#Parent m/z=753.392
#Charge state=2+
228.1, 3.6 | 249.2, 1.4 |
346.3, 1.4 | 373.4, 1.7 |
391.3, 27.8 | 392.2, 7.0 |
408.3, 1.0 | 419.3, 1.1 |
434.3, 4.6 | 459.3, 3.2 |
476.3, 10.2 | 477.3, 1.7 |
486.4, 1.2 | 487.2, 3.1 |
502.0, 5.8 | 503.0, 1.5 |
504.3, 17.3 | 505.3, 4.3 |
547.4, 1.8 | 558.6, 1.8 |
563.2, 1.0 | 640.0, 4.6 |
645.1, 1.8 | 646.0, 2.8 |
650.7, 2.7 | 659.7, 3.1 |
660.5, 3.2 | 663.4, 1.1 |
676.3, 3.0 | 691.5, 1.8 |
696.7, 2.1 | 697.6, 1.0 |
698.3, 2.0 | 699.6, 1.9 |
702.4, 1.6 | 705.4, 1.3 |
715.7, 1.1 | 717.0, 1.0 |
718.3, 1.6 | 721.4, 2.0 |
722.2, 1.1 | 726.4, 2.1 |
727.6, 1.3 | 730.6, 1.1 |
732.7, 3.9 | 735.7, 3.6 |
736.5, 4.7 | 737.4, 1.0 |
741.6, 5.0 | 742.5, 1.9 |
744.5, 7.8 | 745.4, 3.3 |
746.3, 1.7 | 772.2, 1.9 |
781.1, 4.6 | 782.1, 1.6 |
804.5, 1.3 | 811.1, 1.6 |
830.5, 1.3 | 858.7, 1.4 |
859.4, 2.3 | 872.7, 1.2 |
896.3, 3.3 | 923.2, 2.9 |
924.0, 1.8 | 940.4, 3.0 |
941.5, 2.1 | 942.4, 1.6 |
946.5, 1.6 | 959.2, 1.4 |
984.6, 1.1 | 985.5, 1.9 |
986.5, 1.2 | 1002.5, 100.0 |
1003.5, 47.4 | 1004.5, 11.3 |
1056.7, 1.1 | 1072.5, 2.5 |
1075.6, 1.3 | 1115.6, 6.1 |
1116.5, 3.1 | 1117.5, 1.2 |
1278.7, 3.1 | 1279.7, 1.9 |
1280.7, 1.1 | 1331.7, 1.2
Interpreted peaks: y3 = 434.3, y5 = 676.3, y8 = 1002.5, y8 2+ = 502.0, y9 = 1115.6, y10 = 1278.7, y10 2+ = 640.0, b2 = 228.1, b3 = 391.3, b4 = 504.3, b9 = 1072.5, b4-NH3 = 487.2, a4 = 476.3, p-H2O 2+ = 744.5, b3 isotope = 392.2, b4 isotope = 505.3, y8 isotope = 1003.5, y9 isotope = 1116.5, y10 isotope = 1279.7
Best hit: INYIPTQEIC[Carbamidomethyl]VR
Certainty: tentative
Also possible: LNYIPTQEIC[Carbamidomethyl]VR [tentative]
The sequence fits with Ile and with Leu.

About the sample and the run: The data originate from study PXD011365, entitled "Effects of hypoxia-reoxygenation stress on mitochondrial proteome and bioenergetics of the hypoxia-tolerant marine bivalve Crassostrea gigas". Origin (species): Magallana gigas. Recorded for this sample: material: gill mitochondria; extract: phosphoprotein-enriched mitochondrial proteins. The enzyme used for digestion was trypsin. Expect fragment mass errors of up to 0.5 m/z.